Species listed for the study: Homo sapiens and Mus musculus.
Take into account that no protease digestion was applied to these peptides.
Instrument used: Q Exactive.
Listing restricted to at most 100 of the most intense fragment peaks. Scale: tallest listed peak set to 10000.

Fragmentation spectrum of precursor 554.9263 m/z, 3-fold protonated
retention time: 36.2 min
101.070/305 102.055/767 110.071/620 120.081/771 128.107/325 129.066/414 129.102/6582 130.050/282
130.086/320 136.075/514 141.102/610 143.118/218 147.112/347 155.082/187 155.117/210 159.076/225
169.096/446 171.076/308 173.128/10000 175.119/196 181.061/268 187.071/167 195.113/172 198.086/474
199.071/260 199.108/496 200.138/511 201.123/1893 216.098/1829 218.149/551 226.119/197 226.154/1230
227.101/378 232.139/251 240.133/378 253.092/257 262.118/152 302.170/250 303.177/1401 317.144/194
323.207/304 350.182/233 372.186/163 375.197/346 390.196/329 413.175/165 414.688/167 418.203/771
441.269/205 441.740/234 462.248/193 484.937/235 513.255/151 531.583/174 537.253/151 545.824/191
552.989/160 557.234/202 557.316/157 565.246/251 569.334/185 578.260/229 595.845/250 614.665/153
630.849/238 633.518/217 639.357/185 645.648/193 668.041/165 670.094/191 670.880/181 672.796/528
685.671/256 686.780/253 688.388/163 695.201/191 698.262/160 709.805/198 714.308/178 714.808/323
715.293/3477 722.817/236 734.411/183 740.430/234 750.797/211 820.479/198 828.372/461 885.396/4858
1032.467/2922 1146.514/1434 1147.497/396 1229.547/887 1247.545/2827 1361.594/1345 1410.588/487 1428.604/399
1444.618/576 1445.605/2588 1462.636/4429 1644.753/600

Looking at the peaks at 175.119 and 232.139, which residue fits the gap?
Peak-to-peak difference 57.020; matches glycine (G), residue mass 57.021.

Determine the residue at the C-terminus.
R = arginine.

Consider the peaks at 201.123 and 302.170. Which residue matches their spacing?
Here the gap is 101.047, a match for threonine (T) with its residue mass of 101.048.

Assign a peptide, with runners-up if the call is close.
SITNTNFGIC[Carbamidomethyl]HDAGR
Certainty: almost certain

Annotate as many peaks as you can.
internal-AG-CO at 101.07, imm. H at 110.07, imm. F at 120.08, internal-AG at 129.07, internal-DA-CO at 159.08, a2 at 173.13, y1 at 175.12, internal-DA at 187.07, internal-TN-H2O at 198.09, b2 at 201.12, internal-TN at 216.10, y2 at 232.14, internal-HD at 253.09, internal-NF at 262.12, b3 at 302.17, y3 at 303.18, internal-TNT at 317.14, y7²⁺ at 414.69, y4 at 418.20, y5-H2O at 537.25, y10-NH3²⁺ at 565.25, y12-NH3²⁺ at 672.80, y6-NH3 at 698.26, y6 at 715.29, y13-H2O²⁺ at 722.82, y7 at 828.37, y8 at 885.40, y9 at 1032.47, y10 at 1146.51, y11-H2O at 1229.55, y11 at 1247.55, y12 at 1361.59, y13-H2O at 1444.62, y13-NH3 at 1445.61, y13 at 1462.64

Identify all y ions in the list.
y1, y2, y3, y4, y6, y7, y8, y9, y10, y11, y12 and y13.

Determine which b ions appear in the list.
b2 and b3.

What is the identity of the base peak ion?
The ion observed at m/z 173.128 is a2. It represents the first 2 residues (SI), charge 1+, minus CO.